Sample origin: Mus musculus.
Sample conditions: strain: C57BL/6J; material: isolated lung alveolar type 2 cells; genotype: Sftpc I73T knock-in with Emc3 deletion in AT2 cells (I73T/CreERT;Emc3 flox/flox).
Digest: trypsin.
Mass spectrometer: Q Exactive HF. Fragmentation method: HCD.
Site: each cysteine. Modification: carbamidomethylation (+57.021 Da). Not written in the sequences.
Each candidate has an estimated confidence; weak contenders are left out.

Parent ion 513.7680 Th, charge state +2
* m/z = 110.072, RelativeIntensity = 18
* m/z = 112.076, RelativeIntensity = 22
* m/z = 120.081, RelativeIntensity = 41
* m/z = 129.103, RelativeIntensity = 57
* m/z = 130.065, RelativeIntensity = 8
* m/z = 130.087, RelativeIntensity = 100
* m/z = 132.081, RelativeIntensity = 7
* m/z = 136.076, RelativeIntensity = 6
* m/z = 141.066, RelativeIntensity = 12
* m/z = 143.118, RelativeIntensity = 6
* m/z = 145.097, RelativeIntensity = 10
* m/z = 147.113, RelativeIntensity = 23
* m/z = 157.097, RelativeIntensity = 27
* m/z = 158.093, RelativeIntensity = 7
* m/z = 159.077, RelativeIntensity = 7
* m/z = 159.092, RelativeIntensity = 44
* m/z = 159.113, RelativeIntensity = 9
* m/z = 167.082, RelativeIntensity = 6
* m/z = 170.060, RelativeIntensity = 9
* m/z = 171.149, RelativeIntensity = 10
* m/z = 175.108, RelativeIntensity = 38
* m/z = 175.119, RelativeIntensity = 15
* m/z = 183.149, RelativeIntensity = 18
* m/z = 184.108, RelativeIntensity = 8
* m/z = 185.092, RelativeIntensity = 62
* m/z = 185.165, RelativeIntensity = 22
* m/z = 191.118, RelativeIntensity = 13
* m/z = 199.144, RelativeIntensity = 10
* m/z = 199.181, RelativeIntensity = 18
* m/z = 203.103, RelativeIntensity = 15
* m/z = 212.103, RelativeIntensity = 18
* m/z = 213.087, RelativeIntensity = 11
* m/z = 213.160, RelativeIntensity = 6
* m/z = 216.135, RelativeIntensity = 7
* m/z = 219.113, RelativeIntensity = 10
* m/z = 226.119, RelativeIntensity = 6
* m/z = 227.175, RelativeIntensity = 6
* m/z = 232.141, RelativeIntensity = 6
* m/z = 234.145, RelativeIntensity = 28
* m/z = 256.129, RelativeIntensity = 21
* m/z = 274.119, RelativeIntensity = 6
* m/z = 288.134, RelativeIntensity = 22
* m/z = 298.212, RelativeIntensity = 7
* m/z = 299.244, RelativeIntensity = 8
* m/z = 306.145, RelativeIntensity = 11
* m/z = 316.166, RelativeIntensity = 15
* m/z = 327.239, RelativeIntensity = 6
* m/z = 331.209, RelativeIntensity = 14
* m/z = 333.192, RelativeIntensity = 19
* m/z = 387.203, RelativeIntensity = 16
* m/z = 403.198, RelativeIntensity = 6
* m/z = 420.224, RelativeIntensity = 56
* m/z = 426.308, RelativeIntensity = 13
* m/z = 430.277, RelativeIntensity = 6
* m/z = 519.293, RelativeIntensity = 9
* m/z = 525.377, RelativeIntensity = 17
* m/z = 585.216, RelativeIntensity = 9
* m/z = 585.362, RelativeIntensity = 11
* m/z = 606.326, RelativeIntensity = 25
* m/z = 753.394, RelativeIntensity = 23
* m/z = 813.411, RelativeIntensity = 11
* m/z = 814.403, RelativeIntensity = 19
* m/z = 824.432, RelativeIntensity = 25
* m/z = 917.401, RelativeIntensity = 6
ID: TTAFSVWSK - 99%
Mods: none; Molecular formula: C48H71N11O14; Monoisotopic mass: 1025.5182 Da; Precursor mass error: +3.2 ppm; Explained intensity: 57%; Protein match: Endosome/lysosome-associated apoptosis and autophagy regulator 1 (Elapor1, A2AFS3); Species: Mus musculus; Neutral mass: 1025.521 Da
Peak assignments:
* m/z = 110.072, RelativeIntensity = 18, ann = ?
* m/z = 112.076, RelativeIntensity = 22, ann = ?
* m/z = 120.081, RelativeIntensity = 41, ann = immonium F
* m/z = 129.103, RelativeIntensity = 57, ann = y1-H2O
* m/z = 130.065, RelativeIntensity = 8, ann = ?
* m/z = 130.087, RelativeIntensity = 100, ann = y1-NH3
* m/z = 132.081, RelativeIntensity = 7, ann = ?
* m/z = 136.076, RelativeIntensity = 6, ann = ?
* m/z = 141.066, RelativeIntensity = 12, ann = ?
* m/z = 143.118, RelativeIntensity = 6, ann = ?
* m/z = 145.097, RelativeIntensity = 10, ann = ?
* m/z = 147.113, RelativeIntensity = 23, ann = y1
* m/z = 157.097, RelativeIntensity = 27, ann = ?
* m/z = 158.093, RelativeIntensity = 7, ann = ?
* m/z = 159.077, RelativeIntensity = 7, ann = ?
* m/z = 159.092, RelativeIntensity = 44, ann = immonium W
* m/z = 159.113, RelativeIntensity = 9, ann = ?
* m/z = 167.082, RelativeIntensity = 6, ann = ?
* m/z = 170.060, RelativeIntensity = 9, ann = ?
* m/z = 171.149, RelativeIntensity = 10, ann = ?
* m/z = 175.108, RelativeIntensity = 38, ann = a2
* m/z = 175.119, RelativeIntensity = 15, ann = ?
* m/z = 183.149, RelativeIntensity = 18, ann = ?
* m/z = 184.108, RelativeIntensity = 8, ann = ?
* m/z = 185.092, RelativeIntensity = 62, ann = b2-H2O
* m/z = 185.165, RelativeIntensity = 22, ann = ?
* m/z = 191.118, RelativeIntensity = 13, ann = int. AF-CO
* m/z = 199.144, RelativeIntensity = 10, ann = ?
* m/z = 199.181, RelativeIntensity = 18, ann = ?
* m/z = 203.103, RelativeIntensity = 15, ann = b2
* m/z = 212.103, RelativeIntensity = 18, ann = ?
* m/z = 213.087, RelativeIntensity = 11, ann = ?
* m/z = 213.160, RelativeIntensity = 6, ann = ?
* m/z = 216.135, RelativeIntensity = 7, ann = y2-H2O
* m/z = 219.113, RelativeIntensity = 10, ann = int. AF
* m/z = 226.119, RelativeIntensity = 6, ann = ?
* m/z = 227.175, RelativeIntensity = 6, ann = ?
* m/z = 232.141, RelativeIntensity = 6, ann = ?
* m/z = 234.145, RelativeIntensity = 28, ann = y2
* m/z = 256.129, RelativeIntensity = 21, ann = b3-H2O
* m/z = 274.119, RelativeIntensity = 6, ann = int. WS
* m/z = 288.134, RelativeIntensity = 22, ann = int. AFS-H2O
* m/z = 298.212, RelativeIntensity = 7, ann = ?
* m/z = 299.244, RelativeIntensity = 8, ann = ?
* m/z = 306.145, RelativeIntensity = 11, ann = int. AFS
* m/z = 316.166, RelativeIntensity = 15, ann = ?
* m/z = 327.239, RelativeIntensity = 6, ann = ?
* m/z = 331.209, RelativeIntensity = 14, ann = ?
* m/z = 333.192, RelativeIntensity = 19, ann = ?
* m/z = 387.203, RelativeIntensity = 16, ann = ?
* m/z = 403.198, RelativeIntensity = 6, ann = b4-H2O
* m/z = 420.224, RelativeIntensity = 56, ann = y3
* m/z = 426.308, RelativeIntensity = 13, ann = ?
* m/z = 430.277, RelativeIntensity = 6, ann = ?
* m/z = 519.293, RelativeIntensity = 9, ann = y4
* m/z = 525.377, RelativeIntensity = 17, ann = ?
* m/z = 585.216, RelativeIntensity = 9, ann = ?
* m/z = 585.362, RelativeIntensity = 11, ann = ?
* m/z = 606.326, RelativeIntensity = 25, ann = y5
* m/z = 753.394, RelativeIntensity = 23, ann = y6
* m/z = 813.411, RelativeIntensity = 11, ann = ?
* m/z = 814.403, RelativeIntensity = 19, ann = ?
* m/z = 824.432, RelativeIntensity = 25, ann = y7
* m/z = 917.401, RelativeIntensity = 6, ann = ?
Likely interfering peptide: KVVVVVPNEEDWK (3+), giving 327.239 -> b3; 333.192 -> y2; 426.308 -> b4; 525.377 -> b5; 917.401 -> y7